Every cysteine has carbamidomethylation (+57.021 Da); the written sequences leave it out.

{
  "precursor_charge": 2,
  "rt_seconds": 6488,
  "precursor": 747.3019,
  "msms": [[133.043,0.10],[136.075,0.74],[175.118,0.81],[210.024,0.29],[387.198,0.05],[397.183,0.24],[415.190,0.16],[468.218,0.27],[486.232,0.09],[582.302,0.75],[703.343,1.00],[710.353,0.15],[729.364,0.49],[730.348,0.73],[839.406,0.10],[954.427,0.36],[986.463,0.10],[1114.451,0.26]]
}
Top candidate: ESYCDEQPFYR (99%)
Modified residues: only the fixed ones; Calculated monoisotopic mass: 1492.5929 Da; Mass error: -2.4 ppm; Explained intensity: 53%; Backbone bonds with an ion: 6 of 10; Source protein: tRNA uridine(34) hydroxylase (trhO, Q88M17); Species: Pseudomonas putida
Peak identities:
ion	m/z
imm C(cam)	133.043
imm Y	136.075
y1	175.118
y3-NH3	468.218
y4	582.302
y5	710.353
y6	839.406
y7	954.427
y8	1114.451

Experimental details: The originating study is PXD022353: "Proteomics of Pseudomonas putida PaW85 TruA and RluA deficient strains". The biological source of the sample is Pseudomonas putida KT2440. Conditions of this sample: strain: PaW85 (KT2440 isogenic); material: whole cells; genotype: rluA deletion; medium: M9 glucose + casamino acids; time: mid-log phase. Digested with trypsin. Acquisition instrument: LTQ Orbitrap XL.